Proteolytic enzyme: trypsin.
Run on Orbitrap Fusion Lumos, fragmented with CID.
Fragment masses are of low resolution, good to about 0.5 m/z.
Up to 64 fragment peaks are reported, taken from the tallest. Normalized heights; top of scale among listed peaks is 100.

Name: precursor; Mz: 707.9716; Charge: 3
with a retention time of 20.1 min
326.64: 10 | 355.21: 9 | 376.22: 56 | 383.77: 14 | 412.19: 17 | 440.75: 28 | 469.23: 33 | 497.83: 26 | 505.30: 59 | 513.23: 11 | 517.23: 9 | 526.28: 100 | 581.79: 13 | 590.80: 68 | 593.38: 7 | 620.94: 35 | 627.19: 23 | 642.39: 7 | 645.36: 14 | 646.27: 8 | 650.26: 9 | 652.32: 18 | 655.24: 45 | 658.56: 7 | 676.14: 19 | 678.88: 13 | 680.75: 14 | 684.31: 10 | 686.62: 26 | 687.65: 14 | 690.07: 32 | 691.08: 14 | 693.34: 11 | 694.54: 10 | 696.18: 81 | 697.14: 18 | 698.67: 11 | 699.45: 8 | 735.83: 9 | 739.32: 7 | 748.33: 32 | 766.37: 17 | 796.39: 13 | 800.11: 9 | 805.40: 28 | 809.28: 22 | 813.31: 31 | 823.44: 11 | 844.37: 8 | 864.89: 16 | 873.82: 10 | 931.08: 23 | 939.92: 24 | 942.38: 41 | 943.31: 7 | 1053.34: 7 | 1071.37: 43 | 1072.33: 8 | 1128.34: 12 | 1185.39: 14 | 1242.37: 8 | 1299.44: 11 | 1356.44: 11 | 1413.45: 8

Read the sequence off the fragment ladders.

The precursor's neutral mass is 2120.893 Da, given m/z 707.9716 and charge 3+.

Starting from water plus a proton (19.018), the y series reads from the C-terminus:
y1 376.22: +357.20 = K(+229.16)
y2 505.30: +129.08 = E
y3 652.32: +147.02 = maybe F, or M(+15.99)
y? 766.37: +114.05 = maybe N, or G + G
y? 823.44: +57.07 = G
The gap from the last y ion to the whole peptide (MH+) is 1298.46, which corresponds to an unread stretch

Series: b; read from: N-terminus; start: a proton (1.007):
b? 513.23: +512.22 = an unread stretch
b? 627.19: +113.96 = N
b? 813.31: +186.12 = W
b? 942.38: +129.07 = E
b? 1071.37: +128.99 = E
b? 1128.34: +56.97 = G
b? 1185.39: +57.05 = G
b? 1242.37: +56.98 = G
b? 1299.44: +57.07 = G
b? 1356.44: +57.00 = G
b? 1413.45: +57.01 = G

The complement of y 652.32 lies 57.14 from b 1413.45: G

These singly charged ions give only part of the sequence: [512.22]NWEEGGGGGGG[147.02]EK[TMT6plex].

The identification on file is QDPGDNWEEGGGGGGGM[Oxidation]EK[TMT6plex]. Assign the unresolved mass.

512.22 = QDPGD (calculated 512.187)
147.02 = M[Oxidation] (calculated 147.035)
The whole peptide comes to 2120.891 Da, against 2120.893 measured.

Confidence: almost certain
Assigned peaks: 526.28 (y10^2); 590.80 (y11^2); 505.30 (y2); 376.22 (y1); 655.24 (y12^2); 1071.37 (b9); 942.38 (b8); 469.23 (y8^2); 748.33 (y13^2); 813.31 (b7); 805.40 (y14^2 or y6-H2O); 440.75 (y7^2); 497.83 (y9^2); 939.92 (y17^2); 627.19 (b6); 809.28 (b17^2); 652.32 (y3); 766.37 (y5); 412.19 (y6^2); 864.89 (b18-H2O^2); 1185.39 (b11); 383.77 (y5^2); 581.79 (y11-H2O^2); 678.88 (b14^2); 796.39 (y14-H2O^2 or b7-NH3); 1128.34 (b10); 1299.44 (b13); 513.23 (b5); 823.44 (y6); 1356.44 (b14); 873.82 (b18^2); 326.64 (y3^2); 355.21 (y4^2); 735.83 (b16^2); 650.26 (b13^2); 517.23 (y10-H2O^2); 1242.37 (b12); 1413.45 (b15); 1072.33 (b9 M+1); 943.31 (b8 M+1); 1053.34 (b9-H2O); 739.32 (y13-H2O^2); 593.38 (b11^2)